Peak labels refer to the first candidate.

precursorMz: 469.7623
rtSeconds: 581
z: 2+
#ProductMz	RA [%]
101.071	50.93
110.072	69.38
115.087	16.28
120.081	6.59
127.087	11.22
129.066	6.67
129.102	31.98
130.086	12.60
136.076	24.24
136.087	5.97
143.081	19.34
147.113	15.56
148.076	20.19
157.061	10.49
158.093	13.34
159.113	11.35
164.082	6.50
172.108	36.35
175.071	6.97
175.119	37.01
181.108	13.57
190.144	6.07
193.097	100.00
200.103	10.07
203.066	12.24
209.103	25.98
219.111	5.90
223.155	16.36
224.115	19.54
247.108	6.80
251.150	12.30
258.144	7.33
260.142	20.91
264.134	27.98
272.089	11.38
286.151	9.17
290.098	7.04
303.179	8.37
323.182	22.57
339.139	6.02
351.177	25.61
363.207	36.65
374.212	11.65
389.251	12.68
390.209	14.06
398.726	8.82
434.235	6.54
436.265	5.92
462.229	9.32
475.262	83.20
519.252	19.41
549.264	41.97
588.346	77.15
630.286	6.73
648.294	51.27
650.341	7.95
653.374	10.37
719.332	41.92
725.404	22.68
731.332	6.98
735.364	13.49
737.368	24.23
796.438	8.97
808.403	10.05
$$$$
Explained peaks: y1 175.12 | y3 303.18 | y4 374.21 | y5 475.26 | y6 588.35 | y7 725.40 | y7(2+) 363.21 | y8 796.44 | y8(2+) 398.73 | b2 143.08 | b4 351.18 | y1-17 158.09 | y3-17 286.15 | y8-17(2+) 390.21 | a2 115.09 | a4 323.18 | internal-AGA 200.10 | immonium H 110.07
Candidate: AAAHITAGAR, 0.99
PTMs: none
Formula: C39H67N15O12
Monoisotopic mass: 937.5094 Da
Precursor mass error: +0.7 ppm
Intensity explained: 37%
Bond coverage: 7 of 9
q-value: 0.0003
Measured neutral mass: 937.510 Da

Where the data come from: Cleaved with trypsin. Measured on Q Exactive (HCD).